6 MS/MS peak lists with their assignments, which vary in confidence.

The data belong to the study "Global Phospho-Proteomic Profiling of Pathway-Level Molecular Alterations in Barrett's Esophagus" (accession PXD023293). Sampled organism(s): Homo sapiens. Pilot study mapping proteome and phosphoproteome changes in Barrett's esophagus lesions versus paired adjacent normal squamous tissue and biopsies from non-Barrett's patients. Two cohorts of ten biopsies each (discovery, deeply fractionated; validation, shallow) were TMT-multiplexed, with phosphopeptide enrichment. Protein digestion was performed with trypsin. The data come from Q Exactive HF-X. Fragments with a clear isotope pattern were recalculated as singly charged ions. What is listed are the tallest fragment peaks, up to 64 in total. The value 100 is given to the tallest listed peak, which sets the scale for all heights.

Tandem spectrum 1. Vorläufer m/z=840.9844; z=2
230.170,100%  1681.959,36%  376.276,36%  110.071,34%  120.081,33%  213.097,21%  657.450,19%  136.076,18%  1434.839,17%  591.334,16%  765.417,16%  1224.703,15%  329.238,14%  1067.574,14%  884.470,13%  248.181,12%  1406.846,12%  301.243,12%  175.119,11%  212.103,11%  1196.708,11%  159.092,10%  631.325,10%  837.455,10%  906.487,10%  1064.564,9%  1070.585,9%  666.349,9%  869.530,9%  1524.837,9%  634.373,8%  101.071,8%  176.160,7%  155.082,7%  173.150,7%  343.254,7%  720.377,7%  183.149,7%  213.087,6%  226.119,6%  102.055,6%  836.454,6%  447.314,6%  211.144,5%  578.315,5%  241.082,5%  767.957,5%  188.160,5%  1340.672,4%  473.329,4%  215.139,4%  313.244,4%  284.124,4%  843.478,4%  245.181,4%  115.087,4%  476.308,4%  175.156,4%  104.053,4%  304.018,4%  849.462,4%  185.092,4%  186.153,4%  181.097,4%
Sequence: (tmt)-VFDEFK(tmt)PLVE
Probability: 0.65
Lower-ranked matches: none
Observed mass: 1679.954 Da
Fragment ions:
230.170,100%(intact tag)  1681.959,36%(?)  376.276,36%(?)  110.071,34%(?)  120.081,33%(imm(F))  213.097,21%(?)  657.450,19%(?)  136.076,18%(?)  1434.839,17%(b8)  591.334,16%(b3)  765.417,16%(?)  1224.703,15%(b6)  329.238,14%(b1)  1067.574,14%(?)  884.470,13%(?)  248.181,12%(?)  1406.846,12%(a8)  301.243,12%(a1)  175.119,11%(?)  212.103,11%(?)  1196.708,11%(a6)  159.092,10%(?)  631.325,10%(?)  837.455,10%(?)  906.487,10%(?)  1064.564,9%(?)  1070.585,9%(?)  666.349,9%(?)  869.530,9%(?)  1524.837,9%(?)  634.373,8%(?)  101.071,8%(?)  176.160,7%(?)  155.082,7%(?)  173.150,7%(?)  343.254,7%(?)  720.377,7%(b4)  183.149,7%(?)  213.087,6%(?)  226.119,6%(?)  102.055,6%(imm(E))  836.454,6%(?)  447.314,6%(?)  211.144,5%(?)  578.315,5%(?)  241.082,5%(?)  767.957,5%(?)  188.160,5%(?)  1340.672,4%(?)  473.329,4%(?)  215.139,4%(?)  313.244,4%(?)  284.124,4%(?)  843.478,4%(?)  245.181,4%(?)  115.087,4%(?)  476.308,4%(b2)  175.156,4%(?)  104.053,4%(?)  304.018,4%(?)  849.462,4%(?)  185.092,4%(?)  186.153,4%(?)  181.097,4%(?)

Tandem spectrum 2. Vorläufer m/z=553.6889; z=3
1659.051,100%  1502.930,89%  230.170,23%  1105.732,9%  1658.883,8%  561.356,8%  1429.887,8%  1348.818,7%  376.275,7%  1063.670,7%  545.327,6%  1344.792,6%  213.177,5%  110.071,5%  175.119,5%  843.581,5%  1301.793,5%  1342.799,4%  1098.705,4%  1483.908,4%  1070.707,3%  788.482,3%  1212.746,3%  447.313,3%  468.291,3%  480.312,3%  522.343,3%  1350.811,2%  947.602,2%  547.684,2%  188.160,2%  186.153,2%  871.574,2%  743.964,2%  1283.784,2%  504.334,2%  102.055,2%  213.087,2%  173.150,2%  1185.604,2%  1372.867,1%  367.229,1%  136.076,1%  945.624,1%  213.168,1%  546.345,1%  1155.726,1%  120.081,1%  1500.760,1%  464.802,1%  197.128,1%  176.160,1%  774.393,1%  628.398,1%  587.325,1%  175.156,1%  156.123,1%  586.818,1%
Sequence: (tmt)-GGK(tmt)GLGK(ac)GGAK(tmt)
Probability: 0.40
Lower-ranked matches: none
Observed mass: 1658.045 Da
Fragment ions:
1659.051,100%(prec)  1502.930,89%(?)  230.170,23%(intact tag)  1105.732,9%(?)  1658.883,8%(?)  561.356,8%(y4)  1429.887,8%(?)  1348.818,7%(?)  376.275,7%(y1)  1063.670,7%(?)  545.327,6%(?)  1344.792,6%(?)  213.177,5%(?)  110.071,5%(?)  175.119,5%(?)  843.581,5%(a5)  1301.793,5%(?)  1342.799,4%(?)  1098.705,4%(b7)  1483.908,4%(?)  1070.707,3%(a7)  788.482,3%(y6)  1212.746,3%(b9)  447.313,3%(y2)  468.291,3%(?)  480.312,3%(?)  522.343,3%(?)  1350.811,2%(?)  947.602,2%(?)  547.684,2%(prec-H2O^3)  188.160,2%(?)  186.153,2%(?)  871.574,2%(b5)  743.964,2%(?)  1283.784,2%(b10)  504.334,2%(y3)  102.055,2%(?)  213.087,2%(?)  173.150,2%(?)  1185.604,2%(?)  1372.867,1%(y10)  367.229,1%(?)  136.076,1%(?)  945.624,1%(?)  213.168,1%(?)  546.345,1%(?)  1155.726,1%(b8)  120.081,1%(?)  1500.760,1%(?)  464.802,1%(b6^2)  197.128,1%(?)  176.160,1%(?)  774.393,1%(?)  628.398,1%(?)  587.325,1%(?)  175.156,1%(?)  156.123,1%(?)  586.818,1%(?)

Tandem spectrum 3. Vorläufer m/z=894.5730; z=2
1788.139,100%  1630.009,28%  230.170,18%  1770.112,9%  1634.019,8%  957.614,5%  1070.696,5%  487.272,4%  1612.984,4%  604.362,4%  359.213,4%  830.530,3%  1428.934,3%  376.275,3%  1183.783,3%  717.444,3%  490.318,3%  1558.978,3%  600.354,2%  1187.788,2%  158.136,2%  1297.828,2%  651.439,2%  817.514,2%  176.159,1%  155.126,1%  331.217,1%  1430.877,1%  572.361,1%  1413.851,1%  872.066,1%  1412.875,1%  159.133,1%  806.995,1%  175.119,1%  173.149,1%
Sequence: (tmt)-EQIK(tmt)LLNNK(tmt) with an M+1 precursor
Probability: 0.99
Lower-ranked matches: none
Taxon: Homo sapiens; Observed mass: 1787.131 Da (M+1 peak)
Fragment ions:
1788.139,100%(?)  1630.009,28%(?)  230.170,18%(intact tag)  1770.112,9%(?)  1634.019,8%(?)  957.614,5%(b4)  1070.696,5%(b5)  487.272,4%(b2)  1612.984,4%(?)  604.362,4%(y3)  359.213,4%(b1)  830.530,3%(y5)  1428.934,3%(y8)  376.275,3%(y1)  1183.783,3%(b6)  717.444,3%(y4)  490.318,3%(y2)  1558.978,3%(?)  600.354,2%(b3)  1187.788,2%(y6)  158.136,2%(?)  1297.828,2%(b7)  651.439,2%(?)  817.514,2%(?)  176.159,1%(?)  155.126,1%(?)  331.217,1%(a1)  1430.877,1%(?)  572.361,1%(a3)  1413.851,1%(?)  872.066,1%(?)  1412.875,1%(?)  159.133,1%(?)  806.995,1%(?)  175.119,1%(?)  173.149,1%(?)

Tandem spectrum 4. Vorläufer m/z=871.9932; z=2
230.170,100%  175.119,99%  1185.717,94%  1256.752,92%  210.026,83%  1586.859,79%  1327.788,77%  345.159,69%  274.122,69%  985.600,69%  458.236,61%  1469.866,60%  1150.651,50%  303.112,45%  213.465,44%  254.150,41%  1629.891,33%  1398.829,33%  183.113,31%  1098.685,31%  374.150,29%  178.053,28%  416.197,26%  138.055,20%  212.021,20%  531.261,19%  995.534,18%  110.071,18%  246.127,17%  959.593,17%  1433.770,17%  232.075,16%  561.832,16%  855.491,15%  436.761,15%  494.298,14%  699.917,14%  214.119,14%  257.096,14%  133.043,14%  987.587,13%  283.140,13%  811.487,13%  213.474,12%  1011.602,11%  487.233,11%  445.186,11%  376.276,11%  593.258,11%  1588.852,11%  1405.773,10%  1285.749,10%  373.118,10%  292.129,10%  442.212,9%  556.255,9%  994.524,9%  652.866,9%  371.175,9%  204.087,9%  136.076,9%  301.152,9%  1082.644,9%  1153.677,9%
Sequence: LC(cam)AAAASILGK(tmt)PADR
Probability: 0.99
Lower-ranked matches: none
Observed mass: 1741.972 Da
Fragment ions:
230.170,100%(intact tag)  175.119,99%(y1)  1185.717,94%(y9)  1256.752,92%(y10)  210.026,83%(?)  1586.859,79%(?)  1327.788,77%(y11)  345.159,69%(b3)  274.122,69%(b2)  985.600,69%(y7)  458.236,61%(y4)  1469.866,60%(y13)  1150.651,50%(?)  303.112,45%(internal-C(cam)AA)  213.465,44%(?)  254.150,41%(?)  1629.891,33%(y14)  1398.829,33%(y12)  183.113,31%(?)  1098.685,31%(y8)  374.150,29%(internal-C(cam)AAA)  178.053,28%(?)  416.197,26%(b4)  138.055,20%(?)  212.021,20%(?)  531.261,19%(?)  995.534,18%(?)  110.071,18%(?)  246.127,17%(a2)  959.593,17%(?)  1433.770,17%(?)  232.075,16%(internal-C(cam)A)  561.832,16%(?)  855.491,15%(y6-NH3)  436.761,15%(?)  494.298,14%(?)  699.917,14%(y12^2)  214.119,14%(internal-AAA)  257.096,14%(?)  133.043,14%(imm(C(cam)))  987.587,13%(?)  283.140,13%(?)  811.487,13%(?)  213.474,12%(?)  1011.602,11%(?)  487.233,11%(b5)  445.186,11%(?)  376.276,11%(?)  593.258,11%(?)  1588.852,11%(?)  1405.773,10%(?)  1285.749,10%(b11)  373.118,10%(?)  292.129,10%(?)  442.212,9%(?)  556.255,9%(?)  994.524,9%(?)  652.866,9%(?)  371.175,9%(?)  204.087,9%(?)  136.076,9%(?)  301.152,9%(internal-AAAS)  1082.644,9%(?)  1153.677,9%(?)

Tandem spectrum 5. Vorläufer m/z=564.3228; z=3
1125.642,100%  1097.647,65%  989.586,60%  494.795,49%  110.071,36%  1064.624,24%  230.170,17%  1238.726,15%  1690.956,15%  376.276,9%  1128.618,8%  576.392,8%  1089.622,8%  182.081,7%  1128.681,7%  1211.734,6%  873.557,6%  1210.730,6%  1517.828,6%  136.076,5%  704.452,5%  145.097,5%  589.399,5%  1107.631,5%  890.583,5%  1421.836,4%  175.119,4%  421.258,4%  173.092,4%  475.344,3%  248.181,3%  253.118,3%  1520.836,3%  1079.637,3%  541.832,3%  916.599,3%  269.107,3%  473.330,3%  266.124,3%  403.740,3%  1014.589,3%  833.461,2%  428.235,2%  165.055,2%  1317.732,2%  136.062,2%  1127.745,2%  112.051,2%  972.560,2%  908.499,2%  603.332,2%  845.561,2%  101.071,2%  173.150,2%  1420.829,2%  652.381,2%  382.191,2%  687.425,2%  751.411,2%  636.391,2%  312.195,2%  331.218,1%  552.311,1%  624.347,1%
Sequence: (tmt)-TANK(tmt)DHLVTAY
Probability: 0.99
Lower-ranked matches: none
Taxon: Homo sapiens; Observed mass: 1689.947 Da
Fragment ions:
1125.642,100%(b6)  1097.647,65%(a6)  989.586,60%(?)  494.795,49%(b5^2)  110.071,36%(imm(H))  1064.624,24%(?)  230.170,17%(intact tag)  1238.726,15%(b7)  1690.956,15%(prec)  376.276,9%(?)  1128.618,8%(?)  576.392,8%(?)  1089.622,8%(?)  182.081,7%(y1)  1128.681,7%(?)  1211.734,6%(a7 M+1)  873.557,6%(b4)  1210.730,6%(a7)  1517.828,6%(?)  136.076,5%(imm(Y))  704.452,5%(?)  145.097,5%(internal-TA-CO)  589.399,5%(?)  1107.631,5%(b6-H2O)  890.583,5%(?)  1421.836,4%(?)  175.119,4%(?)  421.258,4%(?)  173.092,4%(internal-TA)  475.344,3%(?)  248.181,3%(?)  253.118,3%(y2)  1520.836,3%(?)  1079.637,3%(?)  541.832,3%(?)  916.599,3%(?)  269.107,3%(?)  473.330,3%(?)  266.124,3%(?)  403.740,3%(?)  1014.589,3%(?)  833.461,2%(?)  428.235,2%(?)  165.055,2%(?)  1317.732,2%(?)  136.062,2%(?)  1127.745,2%(?)  112.051,2%(?)  972.560,2%(?)  908.499,2%(?)  603.332,2%(?)  845.561,2%(a4)  101.071,2%(?)  173.150,2%(?)  1420.829,2%(b9-H2O)  652.381,2%(?)  382.191,2%(?)  687.425,2%(?)  751.411,2%(?)  636.391,2%(?)  312.195,2%(?)  331.218,1%(b1)  552.311,1%(?)  624.347,1%(?)

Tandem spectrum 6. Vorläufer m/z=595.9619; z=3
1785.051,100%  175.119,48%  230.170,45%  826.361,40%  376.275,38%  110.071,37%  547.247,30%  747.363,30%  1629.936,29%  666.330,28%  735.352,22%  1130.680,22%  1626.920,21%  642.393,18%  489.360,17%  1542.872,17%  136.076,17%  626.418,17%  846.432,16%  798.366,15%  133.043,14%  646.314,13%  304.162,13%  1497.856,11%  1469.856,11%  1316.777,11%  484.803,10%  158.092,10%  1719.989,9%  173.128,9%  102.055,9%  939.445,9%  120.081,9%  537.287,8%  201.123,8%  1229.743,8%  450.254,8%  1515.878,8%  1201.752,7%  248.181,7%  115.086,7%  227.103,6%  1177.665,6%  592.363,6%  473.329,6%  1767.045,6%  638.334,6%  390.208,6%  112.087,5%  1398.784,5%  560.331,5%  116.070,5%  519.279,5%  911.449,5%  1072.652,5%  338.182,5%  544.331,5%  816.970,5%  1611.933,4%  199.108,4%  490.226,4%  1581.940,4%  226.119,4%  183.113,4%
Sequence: (tmt)-GYSEC(cam)IVTVGGEER with an M+1 precursor
Probability: 0.99
Lower-ranked matches: none
Taxon: Homo sapiens; Observed mass: 1784.864 Da (M+1 peak)
Fragment ions:
1785.051,100%(?)  175.119,48%(y1)  230.170,45%(intact tag)  826.361,40%(b5)  376.275,38%(?)  110.071,37%(?)  547.247,30%(y5)  747.363,30%(y7)  1629.936,29%(?)  666.330,28%(b4)  735.352,22%(?)  1130.680,22%(?)  1626.920,21%(?)  642.393,18%(?)  489.360,17%(?)  1542.872,17%(?)  136.076,17%(imm(Y))  626.418,17%(?)  846.432,16%(y8)  798.366,15%(a5)  133.043,14%(imm(C(cam)))  646.314,13%(y6)  304.162,13%(y2)  1497.856,11%(?)  1469.856,11%(?)  1316.777,11%(?)  484.803,10%(?)  158.092,10%(y1-NH3)  1719.989,9%(?)  173.128,9%(?)  102.055,9%(imm(E))  939.445,9%(b6)  120.081,9%(?)  537.287,8%(b3)  201.123,8%(?)  1229.743,8%(?)  450.254,8%(b2)  1515.878,8%(?)  1201.752,7%(?)  248.181,7%(?)  115.086,7%(?)  227.103,6%(?)  1177.665,6%(?)  592.363,6%(?)  473.329,6%(?)  1767.045,6%(?)  638.334,6%(a4)  390.208,6%(?)  112.087,5%(imm(R-NH3))  1398.784,5%(?)  560.331,5%(?)  116.070,5%(?)  519.279,5%(b3-H2O)  911.449,5%(a6)  1072.652,5%(?)  338.182,5%(?)  544.331,5%(?)  816.970,5%(?)  1611.933,4%(?)  199.108,4%(?)  490.226,4%(y4)  1581.940,4%(?)  226.119,4%(?)  183.113,4%(?)